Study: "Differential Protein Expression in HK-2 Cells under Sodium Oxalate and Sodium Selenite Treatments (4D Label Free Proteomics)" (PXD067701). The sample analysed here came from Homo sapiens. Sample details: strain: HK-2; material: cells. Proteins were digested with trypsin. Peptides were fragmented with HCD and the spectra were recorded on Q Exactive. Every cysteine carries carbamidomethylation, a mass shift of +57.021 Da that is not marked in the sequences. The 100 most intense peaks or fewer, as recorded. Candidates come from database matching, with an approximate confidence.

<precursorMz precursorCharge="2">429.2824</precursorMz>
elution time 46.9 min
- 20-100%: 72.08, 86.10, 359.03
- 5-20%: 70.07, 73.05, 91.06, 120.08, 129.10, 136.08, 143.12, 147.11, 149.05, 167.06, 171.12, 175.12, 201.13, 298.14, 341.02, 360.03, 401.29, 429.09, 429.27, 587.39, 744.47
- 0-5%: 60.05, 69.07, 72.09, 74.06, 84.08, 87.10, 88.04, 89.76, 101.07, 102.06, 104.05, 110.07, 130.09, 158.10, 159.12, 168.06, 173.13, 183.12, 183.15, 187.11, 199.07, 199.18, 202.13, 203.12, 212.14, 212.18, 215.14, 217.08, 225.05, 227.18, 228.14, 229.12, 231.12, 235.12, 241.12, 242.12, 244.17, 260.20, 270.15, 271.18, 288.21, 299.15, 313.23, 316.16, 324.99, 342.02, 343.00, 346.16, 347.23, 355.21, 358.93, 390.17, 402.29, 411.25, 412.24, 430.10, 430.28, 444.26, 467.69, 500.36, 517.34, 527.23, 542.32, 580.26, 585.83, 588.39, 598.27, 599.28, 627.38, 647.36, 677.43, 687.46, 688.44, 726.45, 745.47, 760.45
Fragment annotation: 147.11 y1, 260.20 y2, 347.23 y3, 517.34 y5, 744.47 y8, 171.12 b2, 228.14 b3, 129.10 y1-H2O, 130.09 y1-NH3, 726.45 y8-H2O, 143.12 a2, 60.05 immonium S, 84.08 immonium K-NH3, 86.10 immonium L/I, 87.10 immonium L/I iso1, 745.47 y8 iso1
Proposed peptides: {"LGGLGISIK": "probable"}
Share of listed intensity explained: 22% | Backbone bonds with an ion: 7 of 8 | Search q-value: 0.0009 | Organism: Homo sapiens | Cleavage: one end was not made by the enzyme